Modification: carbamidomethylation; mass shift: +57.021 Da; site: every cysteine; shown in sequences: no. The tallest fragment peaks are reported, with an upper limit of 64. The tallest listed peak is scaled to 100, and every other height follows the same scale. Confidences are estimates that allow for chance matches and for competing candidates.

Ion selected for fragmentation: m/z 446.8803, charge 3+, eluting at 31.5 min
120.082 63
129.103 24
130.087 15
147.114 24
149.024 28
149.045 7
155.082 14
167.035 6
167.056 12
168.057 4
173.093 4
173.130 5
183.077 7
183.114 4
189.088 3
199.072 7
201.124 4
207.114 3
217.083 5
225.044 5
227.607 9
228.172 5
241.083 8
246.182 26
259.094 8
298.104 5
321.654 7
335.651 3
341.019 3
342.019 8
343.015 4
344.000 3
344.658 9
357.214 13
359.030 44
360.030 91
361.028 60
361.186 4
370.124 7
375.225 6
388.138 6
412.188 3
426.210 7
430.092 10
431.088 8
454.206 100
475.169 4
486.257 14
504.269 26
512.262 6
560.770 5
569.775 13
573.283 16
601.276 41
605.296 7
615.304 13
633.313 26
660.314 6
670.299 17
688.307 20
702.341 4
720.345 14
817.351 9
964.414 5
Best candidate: Q(deam)ADRFSEEEVK 99%
PTMs: deamidation on Q1
Chemical formula: C56H87N15O23
Calculated monoisotopic mass: 1337.6099 Da
Precursor error: +6.8 ppm
Bonds covered: 9 of 10
Interpreted peaks: b_4-H2O (454.206); imm(F) (120.082); b_5-H2O (601.276); y_5 (633.313); y_2 (246.182); y_4 (504.269); y_1-H2O (129.103); y_1 (147.114); b_6-H2O (688.307); y_1-NH3 (130.087); y_6 (720.345); y_4-H2O (486.257); y_3-H2O (357.214); y_5-H2O (615.304); y_9^2+ (569.775); b_4-H2O^2+ (227.607); b_7-H2O (817.351); b_6-H2O^2+ (344.658); internal-EE-H2O (241.083); internal-EE (259.094); internal-EEE-H2O (370.124); y_10^2+ (605.296); b_2-H2O (183.077); internal-SE-H2O (199.072); internal-EEE (388.138); y_3 (375.225); y_8^2+ (512.262); b_3-H2O (298.104); internal-SE (217.083); y_9-H2O^2+ (560.770); b_8 (964.414); y_2-H2O (228.172); a_2 (173.093); y_6-H2O (702.341); internal-SEEE (475.169); internal-SE-CO (189.088)

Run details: The biological source of the sample is Homo sapiens. Fragmentation was done with HCD.